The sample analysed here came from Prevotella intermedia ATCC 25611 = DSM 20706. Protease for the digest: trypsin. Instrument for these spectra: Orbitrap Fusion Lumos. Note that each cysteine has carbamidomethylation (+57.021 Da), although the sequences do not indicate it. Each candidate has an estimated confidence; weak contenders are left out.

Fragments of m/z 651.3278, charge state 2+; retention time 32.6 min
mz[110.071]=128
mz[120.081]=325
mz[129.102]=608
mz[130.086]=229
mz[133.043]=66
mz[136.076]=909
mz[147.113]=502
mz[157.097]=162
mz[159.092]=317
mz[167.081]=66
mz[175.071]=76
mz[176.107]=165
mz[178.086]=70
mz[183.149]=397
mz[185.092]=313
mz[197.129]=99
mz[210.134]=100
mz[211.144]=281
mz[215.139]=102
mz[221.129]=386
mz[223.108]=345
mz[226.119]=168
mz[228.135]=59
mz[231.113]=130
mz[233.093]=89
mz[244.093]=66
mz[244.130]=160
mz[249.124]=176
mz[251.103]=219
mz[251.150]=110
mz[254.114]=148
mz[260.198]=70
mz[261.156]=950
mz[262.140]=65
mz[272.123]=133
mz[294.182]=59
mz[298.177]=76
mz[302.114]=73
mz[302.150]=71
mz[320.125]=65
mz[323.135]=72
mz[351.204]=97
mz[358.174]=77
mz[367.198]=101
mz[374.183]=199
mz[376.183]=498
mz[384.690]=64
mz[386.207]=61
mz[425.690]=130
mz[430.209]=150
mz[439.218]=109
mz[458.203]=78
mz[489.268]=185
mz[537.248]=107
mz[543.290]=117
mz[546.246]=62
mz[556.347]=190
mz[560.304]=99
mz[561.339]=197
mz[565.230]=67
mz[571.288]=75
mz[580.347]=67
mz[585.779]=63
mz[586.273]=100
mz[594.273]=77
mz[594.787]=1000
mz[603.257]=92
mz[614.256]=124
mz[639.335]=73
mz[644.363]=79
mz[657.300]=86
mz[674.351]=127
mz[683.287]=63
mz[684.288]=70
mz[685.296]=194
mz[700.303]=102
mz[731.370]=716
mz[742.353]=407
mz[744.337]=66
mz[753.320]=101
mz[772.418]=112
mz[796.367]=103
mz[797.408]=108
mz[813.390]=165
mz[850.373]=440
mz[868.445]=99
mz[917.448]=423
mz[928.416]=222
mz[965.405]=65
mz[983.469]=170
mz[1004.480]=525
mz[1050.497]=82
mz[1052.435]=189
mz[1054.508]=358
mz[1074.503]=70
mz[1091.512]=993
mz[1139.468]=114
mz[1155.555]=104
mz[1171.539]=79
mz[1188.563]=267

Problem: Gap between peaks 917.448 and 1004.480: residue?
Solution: The gap amounts to 87.032; the matching residue is serine (S) at residue mass 87.032.

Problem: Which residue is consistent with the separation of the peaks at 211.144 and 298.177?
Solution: The spacing comes out at 87.033. That corresponds to serine (S), residue mass 87.032.

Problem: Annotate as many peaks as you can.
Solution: 129.102 is y(1)-H2O+, 130.086 is y(1)-NH3+, 147.113 is y(1)+, 157.097 is int(PS-CO), 159.092 is imm W, 167.081 is int(PS-H2O), 175.071 is int(SS), 183.149 is a(2)+, 185.092 is int(PS), 211.144 is b(2)+, 244.130 is y(2)-NH3+, 254.114 is int(PSS-H2O), 261.156 is y(2)+, 272.123 is int(PSS), 298.177 is b(3)+, 358.174 is y(3)-H2O+, 367.198 is b(4)-H2O+, 376.183 is y(3)+, 458.203 is int(PSSW), 489.268 is y(4)+, 543.290 is a(5)+, 560.304 is y(5)+, 571.288 is b(5)+, 585.779 is y(11)-H2O++, 586.273 is y(11)-NH3++, 594.787 is y(11)++, 674.351 is y(6)+, 731.370 is y(7)+, 742.353 is b(7)+, 796.367 is b(8)-NH3+, 813.390 is b(8)+, 917.448 is y(8)+, 1004.480 is y(9)+, 1091.512 is y(10)+, 1171.539 is y(11)-NH3+, 1188.563 is y(11)+

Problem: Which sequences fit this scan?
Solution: LPSSWGNAIDNK [confident]
Probable co-eluting peptide: FTADASASIYEK (2+, m/z 651.81): 249.124 is b(2)+, 439.218 is y(3)+, 639.335 is y(5)+, 797.408 is y(7)+, 868.445 is y(8)+, 983.469 is y(9)+, 1054.508 is y(10)+, 1155.555 is y(11)+